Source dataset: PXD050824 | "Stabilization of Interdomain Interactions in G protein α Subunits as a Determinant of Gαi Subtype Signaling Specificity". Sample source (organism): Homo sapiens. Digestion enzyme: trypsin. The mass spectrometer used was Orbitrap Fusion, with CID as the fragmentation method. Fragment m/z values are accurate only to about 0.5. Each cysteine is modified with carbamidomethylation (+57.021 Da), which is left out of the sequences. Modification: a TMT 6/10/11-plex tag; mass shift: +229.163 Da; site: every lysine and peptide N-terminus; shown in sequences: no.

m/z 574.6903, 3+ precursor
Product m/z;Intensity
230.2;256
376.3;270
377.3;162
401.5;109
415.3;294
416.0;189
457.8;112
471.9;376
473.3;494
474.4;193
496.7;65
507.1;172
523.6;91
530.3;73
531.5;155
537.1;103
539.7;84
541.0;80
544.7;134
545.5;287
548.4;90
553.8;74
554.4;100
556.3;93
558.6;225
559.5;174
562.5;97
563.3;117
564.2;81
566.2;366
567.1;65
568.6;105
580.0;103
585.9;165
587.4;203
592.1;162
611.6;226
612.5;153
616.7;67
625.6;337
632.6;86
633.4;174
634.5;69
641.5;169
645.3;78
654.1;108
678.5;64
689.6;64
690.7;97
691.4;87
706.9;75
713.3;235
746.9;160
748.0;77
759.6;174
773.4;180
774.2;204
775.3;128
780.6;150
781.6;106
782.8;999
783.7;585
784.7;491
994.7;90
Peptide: IKEIFCPK
Probability correct: 99%
Formula: C72[13C]12H139N14[15N]3O18S
Mass error: -1.6 ppm
Explained intensity: 22%
Protein match: DNA (cytosine-5)-methyltransferase 1 (DNMT1, P26358)
Organism: Homo sapiens
Order not shown by the fragments: K2-I4
Assignments:
y2: 473.3
b4²⁺: 471.9
b6²⁺: 625.6
b5²⁺: 545.5
y1: 376.3
y2+i: 474.4
y3: 633.4
y4: 780.6
y7²⁺: 690.7
y3+i: 634.5